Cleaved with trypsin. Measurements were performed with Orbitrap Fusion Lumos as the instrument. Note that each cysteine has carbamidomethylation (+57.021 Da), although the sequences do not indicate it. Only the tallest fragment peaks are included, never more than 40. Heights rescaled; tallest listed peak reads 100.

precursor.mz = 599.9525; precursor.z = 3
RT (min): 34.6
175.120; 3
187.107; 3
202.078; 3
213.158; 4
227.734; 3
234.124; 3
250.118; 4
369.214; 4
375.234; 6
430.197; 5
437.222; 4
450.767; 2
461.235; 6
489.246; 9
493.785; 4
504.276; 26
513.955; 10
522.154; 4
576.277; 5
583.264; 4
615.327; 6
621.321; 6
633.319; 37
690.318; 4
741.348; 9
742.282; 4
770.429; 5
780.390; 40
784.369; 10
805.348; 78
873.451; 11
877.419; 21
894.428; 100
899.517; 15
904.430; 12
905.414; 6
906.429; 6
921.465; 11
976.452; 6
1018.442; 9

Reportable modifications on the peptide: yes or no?
Yes, as follows: oxidation on M2.

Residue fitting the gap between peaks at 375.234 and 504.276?
The residue matching the gap of 129.042 is glutamate (E), residue mass 129.043.

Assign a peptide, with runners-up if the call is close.
KM(ox)NVSNDVNFEELSR
ID confidence: 99%

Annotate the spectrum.
894.43  y7
805.35  b7
780.39  y6
633.32  y5
504.28  y4
877.42  y7-NH3
904.43  b8
489.25  b4
741.35  b7-CH4SO
375.23  y3
576.28  b5
690.32  b6
583.26  b10^2
175.12  y1
187.11  internal VS

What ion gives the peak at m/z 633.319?
At m/z 633.319 the ion is y5, which denotes the last 5 residues (EELSR), charge 1+.

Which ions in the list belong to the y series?
y1, y3, y4, y5, y6 and y7.

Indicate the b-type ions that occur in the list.
b4, b5, b6, b7, b8 and b10.